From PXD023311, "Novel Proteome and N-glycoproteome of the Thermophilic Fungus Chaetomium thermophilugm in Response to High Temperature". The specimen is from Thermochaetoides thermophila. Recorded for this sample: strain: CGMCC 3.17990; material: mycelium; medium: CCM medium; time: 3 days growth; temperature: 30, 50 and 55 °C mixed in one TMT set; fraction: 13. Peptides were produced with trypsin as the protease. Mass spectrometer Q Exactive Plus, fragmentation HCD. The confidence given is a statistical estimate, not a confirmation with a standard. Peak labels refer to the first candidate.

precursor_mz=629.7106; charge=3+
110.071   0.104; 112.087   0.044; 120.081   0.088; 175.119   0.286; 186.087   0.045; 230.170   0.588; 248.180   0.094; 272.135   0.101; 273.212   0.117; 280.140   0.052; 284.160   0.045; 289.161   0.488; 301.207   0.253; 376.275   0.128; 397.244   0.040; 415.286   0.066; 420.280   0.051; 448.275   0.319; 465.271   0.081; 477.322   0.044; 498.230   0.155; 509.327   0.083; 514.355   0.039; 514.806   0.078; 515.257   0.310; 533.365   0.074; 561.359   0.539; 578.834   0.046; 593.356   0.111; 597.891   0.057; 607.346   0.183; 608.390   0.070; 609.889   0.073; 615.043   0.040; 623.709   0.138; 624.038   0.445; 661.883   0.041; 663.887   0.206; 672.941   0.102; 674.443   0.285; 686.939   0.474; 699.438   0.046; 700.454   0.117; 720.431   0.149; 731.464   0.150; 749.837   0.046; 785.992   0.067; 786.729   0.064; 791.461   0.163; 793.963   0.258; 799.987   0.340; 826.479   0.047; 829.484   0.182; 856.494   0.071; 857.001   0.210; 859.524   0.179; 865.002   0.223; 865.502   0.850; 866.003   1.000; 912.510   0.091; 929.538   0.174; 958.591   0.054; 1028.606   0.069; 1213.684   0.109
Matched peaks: imm R-17 at 112.087, imm F at 120.081, y(1) at 175.119, int. GQ at 186.087, tag ion at 230.170, y(2)-17 at 272.135, a(1) at 273.212, y(2) at 289.161, b(1) at 301.207, int. GK(tmt) at 415.286, a(2) at 420.280, b(2) at 448.275, y(6)^2+ at 465.271, y(4)-17 at 498.230, int. VGK(tmt) at 514.355, y(7)^2+ at 514.806, y(4) at 515.257, a(3) at 533.365, b(3) at 561.359, y(8)^2+ at 578.834, y(9)^2+ at 607.346, precursor-18^3+ at 623.709, precursor-17^3+ at 624.038, y(10)^2+ at 663.887, b(4) at 674.443, b(9)^2+ at 686.939, y(11)^2+ at 720.431, b(5) at 731.464, y(12)^2+ at 793.963, b(11)^2+ at 799.987, b(12)^2+ at 857.001, b(6) at 859.524, y(6)-17 at 912.510, y(6) at 929.538, b(7) at 958.591, y(7) at 1028.606, y(9) at 1213.684
Possible peptides:
- (tmt)-AFIIGQVGK(tmt)PENR - confident
Modified residues: a TMT 6/10/11-plex tag on the N-terminus and a TMT 6/10/11-plex tag on K9
Error: -2.3 ppm
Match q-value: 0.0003
Taxon: Chaetomium thermophilum